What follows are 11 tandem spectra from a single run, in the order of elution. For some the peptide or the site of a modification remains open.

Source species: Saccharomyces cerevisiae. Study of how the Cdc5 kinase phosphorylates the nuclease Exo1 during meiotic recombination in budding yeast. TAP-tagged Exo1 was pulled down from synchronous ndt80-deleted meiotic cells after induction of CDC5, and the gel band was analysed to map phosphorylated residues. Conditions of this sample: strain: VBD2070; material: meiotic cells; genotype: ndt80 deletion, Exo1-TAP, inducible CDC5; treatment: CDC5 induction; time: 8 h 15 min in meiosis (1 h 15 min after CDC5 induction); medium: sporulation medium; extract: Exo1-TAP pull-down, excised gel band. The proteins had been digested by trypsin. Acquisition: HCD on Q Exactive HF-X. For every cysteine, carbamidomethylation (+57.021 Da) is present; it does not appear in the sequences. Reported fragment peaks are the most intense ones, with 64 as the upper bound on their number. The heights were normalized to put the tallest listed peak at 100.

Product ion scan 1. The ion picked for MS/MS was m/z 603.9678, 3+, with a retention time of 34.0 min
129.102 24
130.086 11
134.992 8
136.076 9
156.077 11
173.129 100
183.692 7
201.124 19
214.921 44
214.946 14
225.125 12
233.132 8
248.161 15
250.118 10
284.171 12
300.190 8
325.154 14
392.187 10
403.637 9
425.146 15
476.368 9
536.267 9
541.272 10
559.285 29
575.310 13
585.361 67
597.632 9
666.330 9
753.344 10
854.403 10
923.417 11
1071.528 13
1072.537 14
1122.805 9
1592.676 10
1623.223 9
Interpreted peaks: y1-H2O+ at 129.102 | y1-NH3+ at 130.086 | Imm-Y at 136.076 | a2+ at 173.129 | b2+ at 201.124 | y2+ at 284.171 | int. NYM(+15.99) at 425.146 | y9++ at 536.267 | prec-H2O+++ at 597.632 | y11++ at 666.330 | b8-NH3+ at 923.417 | y9+ at 1071.528 | y9+ 13C at 1072.537
Possible peptides:
#1 SINYM(+15.99)ITTNDDKIHK at M+1 | more likely than not

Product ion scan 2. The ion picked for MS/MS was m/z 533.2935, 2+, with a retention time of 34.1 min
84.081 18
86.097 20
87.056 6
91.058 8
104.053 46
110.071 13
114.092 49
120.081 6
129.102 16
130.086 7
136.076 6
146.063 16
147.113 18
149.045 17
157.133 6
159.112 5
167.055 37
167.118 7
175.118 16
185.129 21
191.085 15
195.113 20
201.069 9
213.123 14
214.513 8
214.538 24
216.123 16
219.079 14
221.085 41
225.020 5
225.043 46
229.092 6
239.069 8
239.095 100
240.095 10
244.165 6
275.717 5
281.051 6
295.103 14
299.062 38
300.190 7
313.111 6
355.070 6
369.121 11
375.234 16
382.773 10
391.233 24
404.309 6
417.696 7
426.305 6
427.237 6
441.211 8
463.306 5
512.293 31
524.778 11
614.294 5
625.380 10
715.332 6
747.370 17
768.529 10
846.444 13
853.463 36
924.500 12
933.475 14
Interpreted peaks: Imm-L/I at 86.097 | Imm-N at 87.056 | Imm-H at 110.071 | a1+ at 114.092 | y1+ at 175.118 | a2+ at 185.129 | b2-H2O+ at 195.113 | b2+ at 213.123 | y3+ at 375.234 | y7++ at 427.237 | b4+ at 441.211 | y4+ at 512.293 | prec-NH3++ at 524.778 | y5+ at 625.380 | y7+ at 853.463 | y8+ at 924.500
Possible peptides:
#1 (+42.01)-VANNIHSLR | more likely than not

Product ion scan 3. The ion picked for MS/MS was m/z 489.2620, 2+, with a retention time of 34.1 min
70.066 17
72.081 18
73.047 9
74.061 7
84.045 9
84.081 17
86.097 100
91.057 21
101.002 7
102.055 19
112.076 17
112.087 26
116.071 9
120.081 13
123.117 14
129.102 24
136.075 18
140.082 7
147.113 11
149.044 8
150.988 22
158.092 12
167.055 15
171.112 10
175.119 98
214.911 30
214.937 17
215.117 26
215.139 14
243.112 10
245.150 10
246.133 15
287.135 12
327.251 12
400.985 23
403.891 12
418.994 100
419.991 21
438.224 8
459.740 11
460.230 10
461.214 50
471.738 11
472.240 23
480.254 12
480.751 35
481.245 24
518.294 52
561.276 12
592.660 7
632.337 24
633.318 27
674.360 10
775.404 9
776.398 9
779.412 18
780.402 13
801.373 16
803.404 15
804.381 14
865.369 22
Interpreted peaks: Imm-T at 74.061 | Imm-E-H2O at 84.045 | Imm-L/I at 86.097 | Imm-E at 102.055 | Imm-R-NH3 at 112.087 | Imm-F at 120.081 | y1-NH3+ at 158.092 | y1+ at 175.119 | y2-NH3+ at 287.135 | b3+ at 460.230 | prec-H2O++ at 480.254 | prec-NH3++ at 480.751 | y4+ at 518.294 | b4+ at 561.276 | y5+ at 632.337 | b5+ at 674.360 | y6+ at 779.412 | b6+ at 803.404
Possible peptides:
#1 (+42.01)-RFNTIER | more likely than not

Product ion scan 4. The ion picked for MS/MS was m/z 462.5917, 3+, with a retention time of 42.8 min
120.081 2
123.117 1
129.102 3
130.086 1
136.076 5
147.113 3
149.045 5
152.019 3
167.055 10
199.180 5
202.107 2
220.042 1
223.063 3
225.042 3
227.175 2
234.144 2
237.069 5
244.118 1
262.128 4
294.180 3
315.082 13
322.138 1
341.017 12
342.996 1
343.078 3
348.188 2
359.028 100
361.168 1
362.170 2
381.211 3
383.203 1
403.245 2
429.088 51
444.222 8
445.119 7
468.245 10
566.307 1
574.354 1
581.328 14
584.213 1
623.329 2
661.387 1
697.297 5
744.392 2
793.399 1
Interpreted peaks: y1-H2O+ at 129.102 | y1-NH3+ at 130.086 | Imm-Y at 136.076 | y1+ at 147.113 | y2+ at 234.144 | y3+ at 348.188 | b3+ at 403.245 | b4+ at 566.307 | y5+ at 574.354 | b5+ at 623.329 | y6+ at 661.387 | b7-H2O+ at 793.399
Possible peptides:
#1 RVFYGTSIINSK at M+1 | highly likely

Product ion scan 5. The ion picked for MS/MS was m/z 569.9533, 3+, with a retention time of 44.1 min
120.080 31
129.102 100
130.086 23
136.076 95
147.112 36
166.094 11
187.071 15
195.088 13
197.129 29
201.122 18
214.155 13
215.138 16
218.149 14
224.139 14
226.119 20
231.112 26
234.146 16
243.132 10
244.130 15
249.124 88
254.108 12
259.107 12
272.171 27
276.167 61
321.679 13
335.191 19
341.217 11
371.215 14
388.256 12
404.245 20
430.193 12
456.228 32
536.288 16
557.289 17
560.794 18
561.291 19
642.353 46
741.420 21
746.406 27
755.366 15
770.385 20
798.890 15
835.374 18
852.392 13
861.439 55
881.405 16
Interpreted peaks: y1-H2O+ at 129.102 | y1-NH3+ at 130.086 | Imm-Y at 136.076 | y1+ at 147.112 | b2+ at 187.071 | y2+ at 234.146 | y6++ at 321.679 | y3+ at 335.191 | y7++ at 371.215 | b5+ at 557.289 | y6+ at 642.353 | y7+ at 741.420 | b7+ at 835.374
Possible peptides:
#1 ADKLEYDMVGHITSK at M+1 | almost certain

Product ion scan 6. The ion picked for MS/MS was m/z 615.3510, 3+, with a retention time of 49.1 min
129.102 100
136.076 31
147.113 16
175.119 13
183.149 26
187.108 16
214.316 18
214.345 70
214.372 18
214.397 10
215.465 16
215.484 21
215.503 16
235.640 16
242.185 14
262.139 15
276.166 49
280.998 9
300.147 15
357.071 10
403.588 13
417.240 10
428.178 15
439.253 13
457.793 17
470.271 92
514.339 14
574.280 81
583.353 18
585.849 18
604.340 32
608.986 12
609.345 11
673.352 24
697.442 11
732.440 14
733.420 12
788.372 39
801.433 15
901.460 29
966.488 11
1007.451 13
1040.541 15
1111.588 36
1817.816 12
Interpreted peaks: y1-H2O+ at 129.102 | y1+ at 147.113 | b2+ at 242.185 | y2+ at 262.139 | int. PSQD at 428.178 | int. PIID at 439.253 | y5+ at 574.280 | b10++ at 585.849 | b5+ at 604.340 | prec-NH3+++ at 609.345 | y6+ at 673.352 | b6+ at 732.440 | y7+ at 788.372 | y14++ at 801.433 | y8+ at 901.460 | y10+ at 1111.588
Possible peptides:
#1 KLTNFKPIIDVPSQDK at M+1 | almost certain

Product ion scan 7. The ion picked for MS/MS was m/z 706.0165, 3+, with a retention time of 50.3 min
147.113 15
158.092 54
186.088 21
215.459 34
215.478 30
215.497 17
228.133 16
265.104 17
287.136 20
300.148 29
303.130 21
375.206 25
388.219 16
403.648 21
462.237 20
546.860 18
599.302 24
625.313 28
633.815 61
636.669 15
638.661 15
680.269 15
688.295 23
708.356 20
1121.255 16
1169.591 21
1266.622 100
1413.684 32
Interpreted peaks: y1+ at 147.113 | a2+ at 158.092 | b2+ at 186.088 | int. NL at 228.133 | b3+ at 287.136 | y5++ at 300.148 | int. TSN at 303.130 | y3+ at 375.206 | y4+ at 462.237 | y5+ at 599.302 | y12-NH3++ at 625.313 | y12++ at 633.815 | y11+ at 1169.591 | y12+ at 1266.622 | y13+ at 1413.684
Possible peptides:
#1 NATTSNLFPNNSAAIHSPMK at M+1 | highly likely

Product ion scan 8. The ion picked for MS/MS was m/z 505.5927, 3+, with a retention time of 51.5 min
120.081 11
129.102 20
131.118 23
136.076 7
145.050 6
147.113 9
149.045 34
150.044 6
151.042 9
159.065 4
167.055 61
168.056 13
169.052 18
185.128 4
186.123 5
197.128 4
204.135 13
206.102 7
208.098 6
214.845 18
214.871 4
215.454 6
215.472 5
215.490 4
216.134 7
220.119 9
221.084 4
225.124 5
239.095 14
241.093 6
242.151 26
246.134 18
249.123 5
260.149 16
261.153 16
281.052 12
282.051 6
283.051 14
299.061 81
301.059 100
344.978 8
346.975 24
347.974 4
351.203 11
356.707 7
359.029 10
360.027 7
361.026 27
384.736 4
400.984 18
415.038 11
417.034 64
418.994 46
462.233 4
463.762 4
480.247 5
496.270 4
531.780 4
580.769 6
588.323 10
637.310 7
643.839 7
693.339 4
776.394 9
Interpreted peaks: Imm-F at 120.081 | y1-H2O+ at 129.102 | y1+ at 147.113 | y2-H2O+ at 186.123 | y2+ at 204.135 | b2-NH3+ at 225.124 | b2+ at 242.151 | y3+ at 351.203 | y4-H2O+ at 462.233 | y4+ at 480.247 | y10-H3PO4++ at 531.780 | y10++ at 580.769 | y11-H3PO4++ at 588.323 | y11++ at 637.310 | y7-H3PO4+ at 776.394
Possible peptides:
#1 LQLASKS(+79.97)NIEFGK | more likely than not
#2 LQLAS(+79.97)KSNIEFGK | less likely

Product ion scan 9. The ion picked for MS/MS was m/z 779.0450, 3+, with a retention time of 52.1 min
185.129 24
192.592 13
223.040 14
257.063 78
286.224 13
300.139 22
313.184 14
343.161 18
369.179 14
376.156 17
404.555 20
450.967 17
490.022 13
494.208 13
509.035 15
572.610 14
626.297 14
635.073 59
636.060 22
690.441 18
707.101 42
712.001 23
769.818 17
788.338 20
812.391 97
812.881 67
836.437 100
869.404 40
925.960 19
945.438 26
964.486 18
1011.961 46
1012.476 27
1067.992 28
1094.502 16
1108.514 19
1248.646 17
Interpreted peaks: b2+ at 185.129 | b3+ at 313.184 | int. DLN at 343.161 | y5+ at 626.297 | int. PYDFHQ at 788.338 | y13++ at 812.391 | y7+ at 836.437 | y14++ at 869.404 | y15++ at 925.960 | y8+ at 964.486 | y17++ at 1011.961 | y10+ at 1248.646
Possible peptides:
#1 IAQGDLNPYDFHQPLANREH | highly likely

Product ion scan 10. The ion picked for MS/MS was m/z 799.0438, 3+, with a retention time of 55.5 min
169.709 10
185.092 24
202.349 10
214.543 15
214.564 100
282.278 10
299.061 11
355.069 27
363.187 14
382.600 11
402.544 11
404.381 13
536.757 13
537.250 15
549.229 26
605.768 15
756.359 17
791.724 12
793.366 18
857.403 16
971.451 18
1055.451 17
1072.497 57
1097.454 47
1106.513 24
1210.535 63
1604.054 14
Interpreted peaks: b2+ at 185.092 | y3+ at 363.187 | y9++ at 536.757 | b9++ at 549.229 | b10++ at 605.768 | y6+ at 756.359 | prec-NH3+++ at 793.366 | y7+ at 857.403 | y8+ at 971.451 | y9+ at 1072.497 | b9+ at 1097.454 | b10+ at 1210.535
Possible peptides:
#1 (+26.02)-SASEYRFDDLITNTQQHSEK | less likely

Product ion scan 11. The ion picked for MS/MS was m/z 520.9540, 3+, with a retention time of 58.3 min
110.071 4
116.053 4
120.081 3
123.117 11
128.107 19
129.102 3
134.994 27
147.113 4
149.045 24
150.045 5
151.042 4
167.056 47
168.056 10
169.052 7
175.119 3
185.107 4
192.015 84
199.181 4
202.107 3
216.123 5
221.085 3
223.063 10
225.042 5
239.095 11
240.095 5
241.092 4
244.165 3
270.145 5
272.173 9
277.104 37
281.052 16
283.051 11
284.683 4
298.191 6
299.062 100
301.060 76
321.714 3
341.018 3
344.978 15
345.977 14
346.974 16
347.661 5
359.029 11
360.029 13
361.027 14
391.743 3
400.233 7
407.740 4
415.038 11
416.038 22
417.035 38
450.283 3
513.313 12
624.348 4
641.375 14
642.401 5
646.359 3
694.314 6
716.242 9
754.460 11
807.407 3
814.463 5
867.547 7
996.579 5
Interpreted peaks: Imm-H at 110.071 | a1+ at 128.107 | y1+ at 175.119 | b2+ at 270.145 | y2+ at 272.173 | b6++ at 347.661 | y3+ at 400.233 | y4+ at 513.313 | y5-NH3+ at 624.348 | y5+ at 641.375 | y11++ at 646.359 | b6+ at 694.314 | y6+ at 754.460 | b7+ at 807.407 | y7+ at 867.547 | y8+ at 996.579
Possible peptides:
#1 (+42.01)-LNTGHEILQIQPR | about even